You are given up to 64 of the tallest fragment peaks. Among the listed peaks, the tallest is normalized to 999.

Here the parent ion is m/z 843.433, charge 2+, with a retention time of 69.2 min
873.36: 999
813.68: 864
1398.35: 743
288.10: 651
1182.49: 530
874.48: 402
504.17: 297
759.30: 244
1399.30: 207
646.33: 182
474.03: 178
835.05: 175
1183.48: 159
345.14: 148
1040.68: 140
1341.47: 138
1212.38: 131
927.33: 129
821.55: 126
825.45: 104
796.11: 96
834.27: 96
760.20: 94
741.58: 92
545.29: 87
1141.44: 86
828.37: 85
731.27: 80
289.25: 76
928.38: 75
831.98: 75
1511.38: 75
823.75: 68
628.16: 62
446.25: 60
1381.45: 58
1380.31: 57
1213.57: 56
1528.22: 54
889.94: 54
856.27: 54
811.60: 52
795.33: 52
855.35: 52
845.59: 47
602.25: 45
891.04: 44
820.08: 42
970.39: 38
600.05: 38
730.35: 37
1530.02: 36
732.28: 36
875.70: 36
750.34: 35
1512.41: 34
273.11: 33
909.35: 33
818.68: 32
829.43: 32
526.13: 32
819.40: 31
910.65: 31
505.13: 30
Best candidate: [TMT6plex]-DEATLNPPDTDIR, confident
Monoisotopic mass: 1684.8471 Da | Backbone bonds with an ion: 9 of 12 | Measured neutral mass: 1684.851 Da | Residues the ladder does not order: P8-D9, T10-D11, I12-R13
Labelled peaks:
| m/z | ion |
|---|---|
| 288.10 | y2 |
| 345.14 | b1 |
| 446.25 | a2 |
| 474.03 | b2 |
| 504.17 | y4 |
| 505.13 | y4 isotope |
| 545.29 | b3 |
| 602.25 | y5-NH3 |
| 628.16 | b4-H2O |
| 646.33 | b4 |
| 731.27 | a5 |
| 759.30 | b5 |
| 760.20 | b5 isotope |
| 795.33 | y7-H2O |
| 813.68 | y7 |
| 834.27 | precursor-H2O++ |
| 855.35 | b6-H2O |
| 856.27 | b6-NH3 |
| 873.36 | b6 |
| 874.48 | b6 isotope |
| 909.35 | y8-H2O |
| 927.33 | y8 |
| 928.38 | y8 isotope |
| 970.39 | b7 |
| 1040.68 | y9 |
| 1141.44 | y10 |
| 1182.49 | b9 |
| 1183.48 | b9 isotope |
| 1212.38 | y11 |
| 1213.57 | y11 isotope |
| 1341.47 | y12 |
| 1381.45 | b11-NH3 |
| 1398.35 | b11 |
| 1399.30 | b11 isotope |

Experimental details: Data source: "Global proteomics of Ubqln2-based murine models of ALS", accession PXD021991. Species listed for the study: Homo sapiens and Mus musculus. Conditions of this sample: material: hippocampus; tmt channels: Ubqln2 knockout and wild type littermates mixed; method: TMT10-plex SPS-MS3, Orbitrap Fusion; fraction: 4. The digestion used trypsin. The data were collected using CID fragmentation. Low-resolution MS/MS; allow 0.5 m/z on fragment masses.